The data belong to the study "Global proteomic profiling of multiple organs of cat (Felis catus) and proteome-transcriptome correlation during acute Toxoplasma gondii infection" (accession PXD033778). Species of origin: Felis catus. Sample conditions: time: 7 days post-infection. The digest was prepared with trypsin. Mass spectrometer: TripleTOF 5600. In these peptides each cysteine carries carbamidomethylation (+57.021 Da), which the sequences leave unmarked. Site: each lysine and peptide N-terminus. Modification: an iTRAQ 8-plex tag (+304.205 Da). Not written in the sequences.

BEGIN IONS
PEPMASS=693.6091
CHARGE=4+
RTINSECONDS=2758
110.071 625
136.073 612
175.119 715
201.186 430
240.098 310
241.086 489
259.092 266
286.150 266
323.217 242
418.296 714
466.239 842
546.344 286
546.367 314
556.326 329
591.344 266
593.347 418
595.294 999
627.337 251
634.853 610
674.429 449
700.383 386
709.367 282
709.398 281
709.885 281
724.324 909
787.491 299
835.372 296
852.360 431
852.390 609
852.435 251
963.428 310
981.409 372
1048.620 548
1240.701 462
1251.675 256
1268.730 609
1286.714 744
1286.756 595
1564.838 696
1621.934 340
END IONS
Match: LQQLFNHTMFILEQEEYQR [0.99]
Chemical formula: C118[13C]7H191N32[15N]O36S; Mass error: +0.6 ppm; Bonds covered: 12 of 18; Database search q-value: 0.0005; Residues whose order the peaks leave open: Q2-L4, F5-N6, M9-F10, Y17-Q18
Interpreted peaks: {"175.119": "y1", "466.239": "y3", "595.294": "y4", "724.324": "y5", "852.390": "y6", "981.409": "y7", "418.296": "b1", "787.491": "b4", "1048.620": "b6", "593.347": "b7++", "1286.714": "b8", "1564.838": "b10", "286.150": "y2-NH3", "835.372": "y6-NH3", "963.428": "y7-H2O", "1268.730": "b8-H2O", "634.853": "b8-H2O++", "700.383": "b9-H2O++", "259.092": "int. EE", "110.071": "imm(H)"}